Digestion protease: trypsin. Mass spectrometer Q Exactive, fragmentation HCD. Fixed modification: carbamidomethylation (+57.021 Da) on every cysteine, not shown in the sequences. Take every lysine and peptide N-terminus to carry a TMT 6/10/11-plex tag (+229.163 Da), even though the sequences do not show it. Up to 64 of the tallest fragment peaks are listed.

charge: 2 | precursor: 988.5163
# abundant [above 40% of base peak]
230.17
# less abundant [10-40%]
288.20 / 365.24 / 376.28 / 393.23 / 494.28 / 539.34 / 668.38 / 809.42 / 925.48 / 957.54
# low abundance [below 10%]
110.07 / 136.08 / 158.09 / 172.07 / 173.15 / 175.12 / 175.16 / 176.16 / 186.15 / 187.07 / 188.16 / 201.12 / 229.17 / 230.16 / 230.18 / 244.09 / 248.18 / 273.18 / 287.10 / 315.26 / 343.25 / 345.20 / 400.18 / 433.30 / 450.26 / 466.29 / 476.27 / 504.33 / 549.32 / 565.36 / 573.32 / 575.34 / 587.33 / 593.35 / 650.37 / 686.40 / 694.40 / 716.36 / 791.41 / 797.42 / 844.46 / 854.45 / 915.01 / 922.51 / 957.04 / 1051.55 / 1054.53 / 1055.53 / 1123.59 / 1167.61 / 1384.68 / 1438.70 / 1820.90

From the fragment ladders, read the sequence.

The precursor is at m/z 988.5163, its charge is 2+, and its neutral mass is 1975.018 Da.

The y series goes from the C-terminus, and its starting value is water plus a proton (19.018):
y1 376.28: +357.26 = K(+229.16)
y2 539.34: +163.06 = Y
y3 668.38: +129.04 = E
y4 797.42: +129.04 = E
y5 854.45: +57.03 = G
y6 925.48: +71.03 = A
y7 1054.53: +129.05 = a gap consistent with E
y8 1167.61: +113.08 = L/I
Between the last y ion and the whole peptide (MH+): 808.42 = a gap, left open

b ions in order from the N-terminus, measured from a proton (1.007):
b1 393.23: +392.22 = Y with the terminal +229.16
b2 494.28: +101.05 = T
b3 593.35: +99.07 = V
b4 694.40: +101.05 = T
b5 809.42: +115.02 = D
b6 922.51: +113.09 = L/I
b7 1051.55: +129.04 = a gap consistent with E

Putting the steps together: YTVTDL[129.04]AGEEYK. This is not a full sequence. Read L as L or I.

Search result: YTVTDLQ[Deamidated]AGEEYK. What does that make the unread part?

129.04 Da is Q[Deamidated], whose residues add up to 129.043.
Total: 1975.019 Da calculated, 1975.018 Da from the precursor.

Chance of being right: 99%
What each peak is: 136.08 = Y immonium, 187.07 = int GE, 201.12 = int TV, 230.17 = intact tag, 365.24 = a1, 376.28 = y1, 393.23 = b1, 466.29 = a2, 476.27 = b2-18, 494.28 = b2, 539.34 = y2, 565.36 = a3, 575.34 = b3-18, 593.35 = b3, 650.37 = y3-18, 668.38 = y3, 694.40 = b4, 791.41 = b5-18, 797.42 = y4, 809.42 = b5, 854.45 = y5, 922.51 = b6, 925.48 = y6, 1051.55 = b7, 1054.53 = y7, 1055.53 = y7+i, 1167.61 = y8